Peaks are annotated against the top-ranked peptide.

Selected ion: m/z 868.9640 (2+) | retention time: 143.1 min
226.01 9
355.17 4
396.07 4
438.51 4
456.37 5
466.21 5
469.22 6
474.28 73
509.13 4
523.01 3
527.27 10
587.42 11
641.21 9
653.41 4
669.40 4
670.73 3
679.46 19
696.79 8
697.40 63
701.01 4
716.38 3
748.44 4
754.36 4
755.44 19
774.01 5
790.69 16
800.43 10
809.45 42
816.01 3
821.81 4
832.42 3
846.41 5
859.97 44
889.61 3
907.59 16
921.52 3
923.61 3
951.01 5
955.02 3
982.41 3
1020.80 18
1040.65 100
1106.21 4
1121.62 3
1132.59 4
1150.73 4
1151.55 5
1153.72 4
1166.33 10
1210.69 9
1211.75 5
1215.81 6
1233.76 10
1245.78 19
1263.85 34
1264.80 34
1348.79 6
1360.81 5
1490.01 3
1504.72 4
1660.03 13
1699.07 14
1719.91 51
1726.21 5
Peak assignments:
ion	m/z
y4-18	456.37
y4	474.28
b6	527.27
y5	587.42
y12-18^2	653.41
a8	669.40
b8-18	679.46
b8	697.40
y6	716.38
y14^2	755.44
b16^2	809.45
p-18^2	859.97
b10-18	889.61
b10	907.59
y9	1040.65
b12-18	1132.59
b12	1150.73
y10	1153.72
y11	1210.69
y11 M+1	1211.75
b13-18	1245.78
b13	1263.85
b14	1360.81
Best match: GVADALGIPLNEIPKET
Confidence in the match: 0.99
Share of listed intensity explained: 61% | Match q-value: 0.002 | Protein: Catalase (katA, A0A975BKI2) | Location: 471-487 | Protein's organism: Desulfonema magnum

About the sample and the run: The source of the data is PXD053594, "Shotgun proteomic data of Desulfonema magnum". Origin (species): Desulfonema magnum str. Montpellier. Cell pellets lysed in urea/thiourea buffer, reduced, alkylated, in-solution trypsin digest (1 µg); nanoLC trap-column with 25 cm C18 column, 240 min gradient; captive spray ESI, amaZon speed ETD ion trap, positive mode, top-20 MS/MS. Sample conditions: material: cells; medium: phenylacetate; extract: whole-cell lysate, in-solution tryptic digest (shotgun). The peptides result from digestion with trypsin. The spectra were recorded on Bruker Daltonics amaZon series. Low-resolution MS/MS; allow 0.5 m/z on fragment masses.